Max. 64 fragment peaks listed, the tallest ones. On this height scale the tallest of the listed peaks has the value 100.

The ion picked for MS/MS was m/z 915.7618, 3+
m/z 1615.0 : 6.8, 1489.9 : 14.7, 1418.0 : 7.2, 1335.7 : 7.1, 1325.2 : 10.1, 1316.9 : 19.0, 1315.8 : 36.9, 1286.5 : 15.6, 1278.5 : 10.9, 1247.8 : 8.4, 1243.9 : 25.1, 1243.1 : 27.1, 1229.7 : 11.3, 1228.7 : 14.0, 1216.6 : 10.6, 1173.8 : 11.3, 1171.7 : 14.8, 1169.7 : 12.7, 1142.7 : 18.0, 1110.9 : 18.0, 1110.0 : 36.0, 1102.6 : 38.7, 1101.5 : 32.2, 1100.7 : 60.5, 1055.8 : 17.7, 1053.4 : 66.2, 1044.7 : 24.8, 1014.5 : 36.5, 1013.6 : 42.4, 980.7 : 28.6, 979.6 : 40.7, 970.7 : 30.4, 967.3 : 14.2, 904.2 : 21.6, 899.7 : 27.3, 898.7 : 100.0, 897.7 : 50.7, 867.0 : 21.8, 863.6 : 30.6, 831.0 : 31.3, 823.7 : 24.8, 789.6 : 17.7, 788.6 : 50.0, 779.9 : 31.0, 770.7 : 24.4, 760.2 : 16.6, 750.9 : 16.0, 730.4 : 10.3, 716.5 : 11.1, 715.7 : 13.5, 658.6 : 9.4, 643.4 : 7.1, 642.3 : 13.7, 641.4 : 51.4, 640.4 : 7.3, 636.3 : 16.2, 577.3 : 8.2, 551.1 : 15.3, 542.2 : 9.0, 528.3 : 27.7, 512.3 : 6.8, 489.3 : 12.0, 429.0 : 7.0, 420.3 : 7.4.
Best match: VAEEVIFGQENVTTGASN[Deamidated]DFM[Oxidation]QVSR
Assignment confidence: 95%
Other contenders: nothing close
PTMs: deamidation on N18 and oxidation on M21
Monoisotopic mass: 2744.2599 Da
Precursor mass error: +1.3 ppm
Bonds covered: 14 of 24
Observed mass: 2744.264 Da
Peak assignments:
m/z 1615.0 : 6.8 [n/a], 1489.9 : 14.7 [n/a], 1418.0 : 7.2 [n/a], 1335.7 : 7.1 [n/a], 1325.2 : 10.1 [n/a], 1316.9 : 19.0 [b12 isotope], 1315.8 : 36.9 [b12], 1286.5 : 15.6 [b24 2+], 1278.5 : 10.9 [n/a], 1247.8 : 8.4 [n/a], 1243.9 : 25.1 [n/a], 1243.1 : 27.1 [n/a], 1229.7 : 11.3 [y11 isotope], 1228.7 : 14.0 [y11], 1216.6 : 10.6 [b11], 1173.8 : 11.3 [n/a], 1171.7 : 14.8 [y10], 1169.7 : 12.7 [n/a], 1142.7 : 18.0 [n/a], 1110.9 : 18.0 [n/a], 1110.0 : 36.0 [n/a], 1102.6 : 38.7 [b10], 1101.5 : 32.2 [y9 isotope], 1100.7 : 60.5 [y9], 1055.8 : 17.7 [b20 2+], 1053.4 : 66.2 [y19 2+], 1044.7 : 24.8 [n/a], 1014.5 : 36.5 [n/a], 1013.6 : 42.4 [y8], 980.7 : 28.6 [n/a], 979.6 : 40.7 [y18 2+], 970.7 : 30.4 [n/a], 967.3 : 14.2 [n/a], 904.2 : 21.6 [n/a], 899.7 : 27.3 [y7 isotope], 898.7 : 100.0 [y7], 897.7 : 50.7 [n/a], 867.0 : 21.8 [b17 2+], 863.6 : 30.6 [n/a], 831.0 : 31.3 [n/a], 823.7 : 24.8 [b16 2+], 789.6 : 17.7 [b7 isotope], 788.6 : 50.0 [b7], 779.9 : 31.0 [n/a], 770.7 : 24.4 [n/a], 760.2 : 16.6 [n/a], 750.9 : 16.0 [n/a], 730.4 : 10.3 [n/a], 716.5 : 11.1 [n/a], 715.7 : 13.5 [n/a], 658.6 : 9.4 [b12 2+], 643.4 : 7.1 [n/a], 642.3 : 13.7 [b6 isotope], 641.4 : 51.4 [b6], 640.4 : 7.3 [n/a], 636.3 : 16.2 [y5], 577.3 : 8.2 [n/a], 551.1 : 15.3 [y9 2+], 542.2 : 9.0 [n/a], 528.3 : 27.7 [b5], 512.3 : 6.8 [n/a], 489.3 : 12.0 [y4], 429.0 : 7.0 [n/a], 420.3 : 7.4 [n/a].

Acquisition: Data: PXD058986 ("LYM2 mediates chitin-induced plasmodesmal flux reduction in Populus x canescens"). Sample from Populus tremula x Populus alba. Experimental condition: strain: INRA 717-1B4; material: leaf; extract: chitin bead affinity pull-down, SDS-PAGE gel slice in-gel tryptic digest. The sample was digested using trypsin. The measurements were made on LTQ Orbitrap Velos. Fragments were measured at unit resolution, so match them within 0.5 m/z.